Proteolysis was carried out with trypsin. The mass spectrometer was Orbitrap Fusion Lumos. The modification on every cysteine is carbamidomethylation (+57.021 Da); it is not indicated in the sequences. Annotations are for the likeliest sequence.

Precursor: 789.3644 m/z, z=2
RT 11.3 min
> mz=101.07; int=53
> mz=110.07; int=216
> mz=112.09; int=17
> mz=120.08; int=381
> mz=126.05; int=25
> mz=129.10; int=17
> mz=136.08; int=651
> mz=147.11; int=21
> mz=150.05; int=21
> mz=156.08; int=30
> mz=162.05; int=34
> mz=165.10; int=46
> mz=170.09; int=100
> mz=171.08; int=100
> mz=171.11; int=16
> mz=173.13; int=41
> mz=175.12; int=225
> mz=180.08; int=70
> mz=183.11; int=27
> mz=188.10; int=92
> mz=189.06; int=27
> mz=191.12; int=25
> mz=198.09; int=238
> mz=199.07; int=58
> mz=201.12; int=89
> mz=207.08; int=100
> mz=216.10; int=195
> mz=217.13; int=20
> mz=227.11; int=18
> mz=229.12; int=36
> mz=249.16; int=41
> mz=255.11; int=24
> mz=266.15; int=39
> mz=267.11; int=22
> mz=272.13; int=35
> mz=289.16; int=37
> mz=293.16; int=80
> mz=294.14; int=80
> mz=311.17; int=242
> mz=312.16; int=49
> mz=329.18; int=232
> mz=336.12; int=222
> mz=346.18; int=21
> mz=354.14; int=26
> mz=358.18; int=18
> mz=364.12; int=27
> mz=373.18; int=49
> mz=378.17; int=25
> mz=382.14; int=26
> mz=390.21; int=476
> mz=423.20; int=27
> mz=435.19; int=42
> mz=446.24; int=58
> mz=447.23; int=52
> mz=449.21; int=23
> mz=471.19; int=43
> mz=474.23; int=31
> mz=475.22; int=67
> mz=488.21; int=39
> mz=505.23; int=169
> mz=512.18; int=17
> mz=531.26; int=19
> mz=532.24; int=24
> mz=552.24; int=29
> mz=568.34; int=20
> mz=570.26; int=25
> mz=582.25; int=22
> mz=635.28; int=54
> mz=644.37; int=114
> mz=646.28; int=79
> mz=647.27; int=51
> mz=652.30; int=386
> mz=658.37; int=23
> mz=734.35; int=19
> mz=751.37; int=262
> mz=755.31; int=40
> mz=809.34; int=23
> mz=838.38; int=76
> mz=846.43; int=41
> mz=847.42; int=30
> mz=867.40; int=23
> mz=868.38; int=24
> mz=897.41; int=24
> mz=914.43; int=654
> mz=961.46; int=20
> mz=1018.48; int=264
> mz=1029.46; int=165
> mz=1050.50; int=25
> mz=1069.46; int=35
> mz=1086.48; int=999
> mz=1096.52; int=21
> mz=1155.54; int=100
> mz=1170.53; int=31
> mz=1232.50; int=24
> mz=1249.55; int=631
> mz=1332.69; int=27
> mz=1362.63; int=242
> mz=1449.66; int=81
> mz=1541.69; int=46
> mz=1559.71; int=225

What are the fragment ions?
  101.07 a1+
  112.09 imm R-NH3
  120.08 imm F
  136.08 imm Y
  173.13 int SL-CO
  175.12 y1+
  183.11 int SL-H2O
  188.10 a2+
  198.09 b2-H2O+
  199.07 b2-NH3+
  201.12 int SL
  216.10 b2+
  272.13 y2-NH3+
  289.16 y2+
  311.17 b3-H2O+
  312.16 b3-NH3+
  329.18 b3+
  336.12 int YGD
  373.18 y3-NH3+
  378.17 int DYV
  390.21 y3+
  435.19 int GDYV
  449.21 y7-NH3++
  474.23 b4-H2O+
  475.22 b4-NH3+
  488.21 y4-NH3+
  505.23 y4+
  531.26 b5-H2O+
  532.24 b5-NH3+
  635.28 y5-NH3+
  646.28 b6-H2O+
  647.27 b6-NH3+
  652.30 y5+
  734.35 y6-NH3+
  751.37 y6+
  809.34 b7-H2O+
  897.41 y7-NH3+
  914.43 y7+
  1029.46 y8+
  1069.46 y9-NH3+
  1086.48 y9+
  1249.55 y10+
  1362.63 y11+
  1449.66 y12+

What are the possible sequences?
1) QSLYGDYVFDTNR | secure, 99%

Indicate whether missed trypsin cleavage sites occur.
Zero missed sites.

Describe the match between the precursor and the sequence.
The error is -1.0 ppm relative to the theoretical m/z of 789.3652.

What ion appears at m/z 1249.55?
The peak at m/z 1249.55 belongs to y10+, i.e. the last 10 residues (YGDYVFDTNR), charge 1+.

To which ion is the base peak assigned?
m/z 1086.48 is labelled y9+, which refers to the last 9 residues (GDYVFDTNR), charge 1+.